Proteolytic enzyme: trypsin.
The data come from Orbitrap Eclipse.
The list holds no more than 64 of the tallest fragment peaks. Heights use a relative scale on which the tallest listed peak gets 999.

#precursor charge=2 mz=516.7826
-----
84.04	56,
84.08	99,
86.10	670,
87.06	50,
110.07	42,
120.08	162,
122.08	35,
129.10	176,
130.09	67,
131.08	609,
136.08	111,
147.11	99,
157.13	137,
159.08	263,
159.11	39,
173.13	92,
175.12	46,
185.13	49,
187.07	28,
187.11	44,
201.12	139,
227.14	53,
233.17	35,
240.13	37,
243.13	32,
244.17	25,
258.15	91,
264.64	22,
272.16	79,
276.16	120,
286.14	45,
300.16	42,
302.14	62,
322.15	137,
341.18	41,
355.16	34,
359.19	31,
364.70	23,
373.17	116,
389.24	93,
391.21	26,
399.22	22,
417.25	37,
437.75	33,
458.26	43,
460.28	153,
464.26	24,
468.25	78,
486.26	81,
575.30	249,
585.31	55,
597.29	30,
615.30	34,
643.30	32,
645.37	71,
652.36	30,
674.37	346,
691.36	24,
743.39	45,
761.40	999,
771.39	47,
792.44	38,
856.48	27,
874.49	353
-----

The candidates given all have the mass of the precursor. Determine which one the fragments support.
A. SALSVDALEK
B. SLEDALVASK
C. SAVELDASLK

SALSVDALEK, listed as A. Counting the matched b and y ions gives 13 for A, 2 for B and 6 for C.

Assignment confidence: 99%
Labelled peaks: immonium E-H2O at 84.04, immonium K-NH3 at 84.08, immonium L/I at 86.10, y1-H2O at 129.10, y1-NH3 at 130.09, a2 at 131.08, y1 at 147.11, internal AL-CO at 157.13, b2 at 159.08, internal SV-CO at 159.11, internal LS-CO at 173.13, internal AL at 185.13, internal DA at 187.07, internal SV at 187.11, internal LS at 201.12, internal LE at 243.13, a3 at 244.17, y2-H2O at 258.15, b3 at 272.16, y2 at 276.16, internal VDA at 286.14, internal DAL at 300.16, internal SVD at 302.14, b4-H2O at 341.18, b4 at 359.19, internal SVDA at 373.17, y3 at 389.24, internal VDAL at 399.22, y8^2 at 437.75, b5 at 458.26, y4 at 460.28, y9-H2O^2 at 464.26, y5 at 575.30, y6 at 674.37, y7-H2O at 743.39, y7 at 761.40, y8-H2O at 856.48, y8 at 874.49